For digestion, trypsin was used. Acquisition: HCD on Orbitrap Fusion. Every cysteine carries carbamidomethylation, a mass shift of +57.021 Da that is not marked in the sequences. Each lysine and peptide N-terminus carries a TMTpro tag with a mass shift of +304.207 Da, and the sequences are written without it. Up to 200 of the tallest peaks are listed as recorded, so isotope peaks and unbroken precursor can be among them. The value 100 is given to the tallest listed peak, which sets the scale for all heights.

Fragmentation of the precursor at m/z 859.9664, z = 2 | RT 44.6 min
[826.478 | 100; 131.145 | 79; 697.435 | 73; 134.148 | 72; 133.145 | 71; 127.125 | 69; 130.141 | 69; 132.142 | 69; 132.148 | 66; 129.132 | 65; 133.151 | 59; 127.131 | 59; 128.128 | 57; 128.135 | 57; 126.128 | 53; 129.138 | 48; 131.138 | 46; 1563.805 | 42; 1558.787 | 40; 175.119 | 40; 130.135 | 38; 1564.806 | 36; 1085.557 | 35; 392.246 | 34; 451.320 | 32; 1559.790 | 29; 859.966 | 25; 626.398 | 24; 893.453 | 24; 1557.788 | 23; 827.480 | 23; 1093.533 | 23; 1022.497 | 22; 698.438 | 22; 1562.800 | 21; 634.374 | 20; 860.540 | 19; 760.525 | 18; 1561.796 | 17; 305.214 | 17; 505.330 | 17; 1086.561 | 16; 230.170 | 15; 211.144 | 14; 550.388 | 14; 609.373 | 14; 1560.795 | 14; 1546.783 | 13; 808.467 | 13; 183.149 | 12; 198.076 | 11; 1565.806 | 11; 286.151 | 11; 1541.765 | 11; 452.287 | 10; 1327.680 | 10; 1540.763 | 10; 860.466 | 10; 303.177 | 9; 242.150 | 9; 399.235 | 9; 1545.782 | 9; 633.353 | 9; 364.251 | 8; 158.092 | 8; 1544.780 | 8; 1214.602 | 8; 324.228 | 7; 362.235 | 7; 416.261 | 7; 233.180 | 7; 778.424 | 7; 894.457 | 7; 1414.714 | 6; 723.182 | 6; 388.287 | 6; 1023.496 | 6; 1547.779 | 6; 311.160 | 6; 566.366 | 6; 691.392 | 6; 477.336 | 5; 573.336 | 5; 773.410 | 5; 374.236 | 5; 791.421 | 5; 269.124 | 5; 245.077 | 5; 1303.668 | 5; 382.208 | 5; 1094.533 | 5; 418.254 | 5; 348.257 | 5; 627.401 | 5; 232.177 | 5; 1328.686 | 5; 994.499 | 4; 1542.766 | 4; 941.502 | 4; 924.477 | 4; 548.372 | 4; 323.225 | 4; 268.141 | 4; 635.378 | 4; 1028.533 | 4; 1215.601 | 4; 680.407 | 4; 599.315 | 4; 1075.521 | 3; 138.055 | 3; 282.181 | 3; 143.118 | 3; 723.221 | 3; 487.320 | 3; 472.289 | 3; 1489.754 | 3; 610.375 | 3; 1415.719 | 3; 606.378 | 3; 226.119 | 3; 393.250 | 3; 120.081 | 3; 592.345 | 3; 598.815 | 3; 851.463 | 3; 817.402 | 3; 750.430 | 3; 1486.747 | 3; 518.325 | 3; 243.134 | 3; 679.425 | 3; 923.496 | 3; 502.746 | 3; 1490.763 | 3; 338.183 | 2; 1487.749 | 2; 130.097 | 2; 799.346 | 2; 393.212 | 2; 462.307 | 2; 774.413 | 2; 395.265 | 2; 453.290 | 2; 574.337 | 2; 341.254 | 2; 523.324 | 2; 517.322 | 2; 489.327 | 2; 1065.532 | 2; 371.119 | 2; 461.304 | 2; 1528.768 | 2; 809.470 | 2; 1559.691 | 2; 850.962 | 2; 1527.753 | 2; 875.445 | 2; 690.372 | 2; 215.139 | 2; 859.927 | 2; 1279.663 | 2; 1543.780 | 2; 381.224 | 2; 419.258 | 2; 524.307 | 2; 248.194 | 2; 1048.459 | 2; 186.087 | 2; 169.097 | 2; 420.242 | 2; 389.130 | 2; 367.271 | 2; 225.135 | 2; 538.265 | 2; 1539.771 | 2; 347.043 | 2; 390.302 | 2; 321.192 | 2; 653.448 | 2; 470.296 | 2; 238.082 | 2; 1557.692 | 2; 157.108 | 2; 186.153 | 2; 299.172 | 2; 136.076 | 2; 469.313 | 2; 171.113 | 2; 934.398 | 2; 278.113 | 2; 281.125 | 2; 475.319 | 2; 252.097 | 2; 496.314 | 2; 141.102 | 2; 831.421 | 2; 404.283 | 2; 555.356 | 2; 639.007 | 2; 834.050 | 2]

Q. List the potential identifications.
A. SLEGSDEAPLLQR 0.99

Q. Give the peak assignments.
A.
126.128 reporter ion
127.125 reporter ion
127.131 reporter ion
128.128 reporter ion
128.135 reporter ion
129.132 reporter ion
129.138 reporter ion
130.135 reporter ion
130.141 reporter ion
131.138 reporter ion
131.145 reporter ion
132.142 reporter ion
132.148 reporter ion
133.145 reporter ion
133.151 reporter ion
134.148 reporter ion
141.102 internal-AP-CO
157.108 y1-H2O
158.092 y1-NH3
169.097 internal-AP
175.119 y1
183.149 internal-PL-CO
211.144 internal-PL
215.139 internal-LE-CO
242.150 internal-LQ
243.134 internal-LE
245.077 internal-DE
282.181 internal-APL
286.151 y2-NH3
303.177 y2
305.214 cleaved tag
324.228 internal-PLL
364.251 a1
389.130 internal-EGSD
392.246 b1
393.250 b1 isotope
395.265 internal-APLL
399.235 y3-NH3
416.261 y3
452.287 internal-PLLQ
453.290 internal-PLLQ isotope
477.336 a2
487.320 b2-H2O
505.330 b2
606.378 a3
609.373 y5-NH3
610.375 y5-NH3 isotope
626.398 y5
627.401 y5 isotope
634.374 b3
635.378 b3 isotope
680.407 y6-NH3
691.392 b4
697.435 y6
698.438 y6 isotope
750.430 a5
778.424 b5
808.467 y7-H2O
809.470 y7-H2O isotope
826.478 y7
827.480 y7 isotope
850.962 precursor-H2O++
851.463 precursor-H2O++ isotope
859.966 precursor++
860.466 precursor++ isotope
875.445 b6-H2O
893.453 b6
894.457 b6 isotope
923.496 y8-H2O
924.477 y8-NH3
941.502 y8
994.499 a7
1022.497 b7
1023.496 b7 isotope
1028.533 y9
1065.532 a8
1075.521 b8-H2O
1085.557 y10
1086.561 y10 isotope
1093.533 b8
1094.533 b8 isotope
1214.602 y11
1215.601 y11 isotope
1303.668 b10
1327.680 y12
1328.686 y12 isotope

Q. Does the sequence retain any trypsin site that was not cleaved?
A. No missed sites.

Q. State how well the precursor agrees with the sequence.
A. The error is +0.7 ppm, given a calculated m/z of 859.9658.

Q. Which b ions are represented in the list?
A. b1, b2, b3, b4, b5, b6, b7, b8 and b10.